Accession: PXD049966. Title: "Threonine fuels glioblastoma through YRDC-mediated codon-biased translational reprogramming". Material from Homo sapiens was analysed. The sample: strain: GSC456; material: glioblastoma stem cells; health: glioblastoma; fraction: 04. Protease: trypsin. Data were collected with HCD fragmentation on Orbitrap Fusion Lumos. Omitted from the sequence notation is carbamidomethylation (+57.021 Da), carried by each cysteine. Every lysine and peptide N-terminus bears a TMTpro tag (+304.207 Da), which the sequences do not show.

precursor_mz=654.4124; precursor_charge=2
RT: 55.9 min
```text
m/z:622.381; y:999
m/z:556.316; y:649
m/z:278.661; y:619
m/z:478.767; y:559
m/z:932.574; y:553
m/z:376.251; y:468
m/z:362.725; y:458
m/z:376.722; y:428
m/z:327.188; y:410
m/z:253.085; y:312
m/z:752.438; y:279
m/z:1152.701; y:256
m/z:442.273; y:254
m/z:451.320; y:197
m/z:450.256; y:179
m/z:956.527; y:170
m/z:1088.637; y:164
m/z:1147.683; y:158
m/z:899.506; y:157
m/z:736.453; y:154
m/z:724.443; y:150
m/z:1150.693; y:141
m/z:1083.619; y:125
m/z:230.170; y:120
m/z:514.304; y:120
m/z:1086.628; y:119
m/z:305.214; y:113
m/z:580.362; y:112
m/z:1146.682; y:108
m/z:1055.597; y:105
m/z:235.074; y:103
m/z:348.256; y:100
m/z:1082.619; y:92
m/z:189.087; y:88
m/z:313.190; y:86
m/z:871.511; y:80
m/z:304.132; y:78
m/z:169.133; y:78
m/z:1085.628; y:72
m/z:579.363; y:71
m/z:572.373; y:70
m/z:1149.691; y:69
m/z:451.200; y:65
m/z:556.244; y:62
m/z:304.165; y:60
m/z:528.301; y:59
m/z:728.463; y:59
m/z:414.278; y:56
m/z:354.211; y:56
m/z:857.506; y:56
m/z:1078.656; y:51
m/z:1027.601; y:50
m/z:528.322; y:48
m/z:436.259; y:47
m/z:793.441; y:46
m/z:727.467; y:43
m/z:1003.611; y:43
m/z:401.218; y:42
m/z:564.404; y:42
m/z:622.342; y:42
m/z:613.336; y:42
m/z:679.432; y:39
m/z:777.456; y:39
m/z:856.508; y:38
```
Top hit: APVGVEK (0.98)
Precursor mass error: -0.3 ppm; Intensity explained: 18%; Protein: Cytoplasmic dynein 1 light intermediate chain 2 (DYNC1LI2, O43237); Location: 2-8; Species: Homo sapiens; Observed mass: 1306.810 Da
Assigned peaks:
```text
m/z:622.381; y:999; assignment:n/a
m/z:556.316; y:649; assignment:n/a
m/z:278.661; y:619; assignment:n/a
m/z:478.767; y:559; assignment:n/a
m/z:932.574; y:553; assignment:y6
m/z:376.251; y:468; assignment:b1
m/z:362.725; y:458; assignment:n/a
m/z:376.722; y:428; assignment:n/a
m/z:327.188; y:410; assignment:n/a
m/z:253.085; y:312; assignment:n/a
m/z:752.438; y:279; assignment:n/a
m/z:1152.701; y:256; assignment:n/a
m/z:442.273; y:254; assignment:n/a
m/z:451.320; y:197; assignment:y1
m/z:450.256; y:179; assignment:n/a
m/z:956.527; y:170; assignment:n/a
m/z:1088.637; y:164; assignment:n/a
m/z:1147.683; y:158; assignment:n/a
m/z:899.506; y:157; assignment:n/a
m/z:736.453; y:154; assignment:y4
m/z:724.443; y:150; assignment:n/a
m/z:1150.693; y:141; assignment:n/a
m/z:1083.619; y:125; assignment:n/a
m/z:230.170; y:120; assignment:n/a
m/z:514.304; y:120; assignment:n/a
m/z:1086.628; y:119; assignment:n/a
m/z:305.214; y:113; assignment:whole tag
m/z:580.362; y:112; assignment:y2
m/z:1146.682; y:108; assignment:n/a
m/z:1055.597; y:105; assignment:n/a
m/z:235.074; y:103; assignment:n/a
m/z:348.256; y:100; assignment:a1
m/z:1082.619; y:92; assignment:n/a
m/z:189.087; y:88; assignment:n/a
m/z:313.190; y:86; assignment:n/a
m/z:871.511; y:80; assignment:n/a
m/z:304.132; y:78; assignment:n/a
m/z:169.133; y:78; assignment:n/a
m/z:1085.628; y:72; assignment:n/a
m/z:579.363; y:71; assignment:n/a
m/z:572.373; y:70; assignment:b3
m/z:1149.691; y:69; assignment:n/a
m/z:451.200; y:65; assignment:n/a
m/z:556.244; y:62; assignment:n/a
m/z:304.165; y:60; assignment:n/a
m/z:528.301; y:59; assignment:n/a
m/z:728.463; y:59; assignment:b5
m/z:414.278; y:56; assignment:n/a
m/z:354.211; y:56; assignment:n/a
m/z:857.506; y:56; assignment:b6
m/z:1078.656; y:51; assignment:n/a
m/z:1027.601; y:50; assignment:n/a
m/z:528.322; y:48; assignment:n/a
m/z:436.259; y:47; assignment:n/a
m/z:793.441; y:46; assignment:n/a
m/z:727.467; y:43; assignment:n/a
m/z:1003.611; y:43; assignment:n/a
m/z:401.218; y:42; assignment:n/a
m/z:564.404; y:42; assignment:n/a
m/z:622.342; y:42; assignment:n/a
m/z:613.336; y:42; assignment:n/a
m/z:679.432; y:39; assignment:y3
m/z:777.456; y:39; assignment:n/a
m/z:856.508; y:38; assignment:n/a
```
Likely also present: HNPVFGVM(ox)S, charge 2, m/z 654.34; its peaks: y2 253.085, y5 556.244, b2 556.316, b4 752.438, b5 899.506, b6 956.527, b7 1055.597